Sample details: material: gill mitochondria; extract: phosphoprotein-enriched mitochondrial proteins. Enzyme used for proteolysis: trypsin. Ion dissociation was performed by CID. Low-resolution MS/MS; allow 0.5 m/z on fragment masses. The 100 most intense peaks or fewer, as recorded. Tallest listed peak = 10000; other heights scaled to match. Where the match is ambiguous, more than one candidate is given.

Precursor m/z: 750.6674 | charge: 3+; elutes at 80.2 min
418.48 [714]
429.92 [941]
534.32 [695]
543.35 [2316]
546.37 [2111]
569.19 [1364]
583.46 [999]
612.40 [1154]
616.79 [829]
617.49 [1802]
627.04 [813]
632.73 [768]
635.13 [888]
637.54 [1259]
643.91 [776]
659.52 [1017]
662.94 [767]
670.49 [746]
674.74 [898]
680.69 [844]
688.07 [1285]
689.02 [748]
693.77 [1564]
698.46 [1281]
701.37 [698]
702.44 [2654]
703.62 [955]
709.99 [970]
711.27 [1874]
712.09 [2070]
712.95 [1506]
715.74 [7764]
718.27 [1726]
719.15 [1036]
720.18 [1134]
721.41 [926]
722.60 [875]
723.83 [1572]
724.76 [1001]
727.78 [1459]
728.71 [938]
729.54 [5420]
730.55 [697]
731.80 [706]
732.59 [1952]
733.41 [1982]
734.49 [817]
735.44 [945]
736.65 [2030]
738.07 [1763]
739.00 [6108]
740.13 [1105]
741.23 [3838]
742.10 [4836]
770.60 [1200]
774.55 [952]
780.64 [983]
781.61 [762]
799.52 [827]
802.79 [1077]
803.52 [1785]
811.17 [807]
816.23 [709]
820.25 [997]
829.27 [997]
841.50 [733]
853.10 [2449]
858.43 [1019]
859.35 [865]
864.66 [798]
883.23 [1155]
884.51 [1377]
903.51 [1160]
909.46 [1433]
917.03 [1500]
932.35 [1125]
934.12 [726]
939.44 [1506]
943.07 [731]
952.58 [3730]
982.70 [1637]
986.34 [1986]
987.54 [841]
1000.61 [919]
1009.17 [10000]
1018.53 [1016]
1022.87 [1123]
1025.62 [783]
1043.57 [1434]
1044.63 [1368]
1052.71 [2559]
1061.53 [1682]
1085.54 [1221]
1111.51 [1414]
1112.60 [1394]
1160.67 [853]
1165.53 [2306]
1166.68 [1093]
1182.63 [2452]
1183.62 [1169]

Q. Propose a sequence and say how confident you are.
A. HTDEEVM(ox)QVM(ox)DEDLQALSK - almost certain, 99%

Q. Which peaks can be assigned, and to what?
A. y4+ (418.48); y5+ (546.37); y6+ (659.52); y7+ (774.55); y8+ (903.51); y9+ (1018.53); y10+ (1165.53); y10++ (583.46); y11++ (632.73); y13++ (770.60); y15++ (884.51); b6+ (711.27); b7+ (858.43); b8+ (986.34); b9+ (1085.54); b9++ (543.35); b10++ (616.79); b12++ (739.00); b14++ (853.10); b15++ (917.03); b16++ (952.58); b17++ (1009.17); b18++ (1052.71); b9-H2O++ (534.32); y10+ M+1 (1166.68)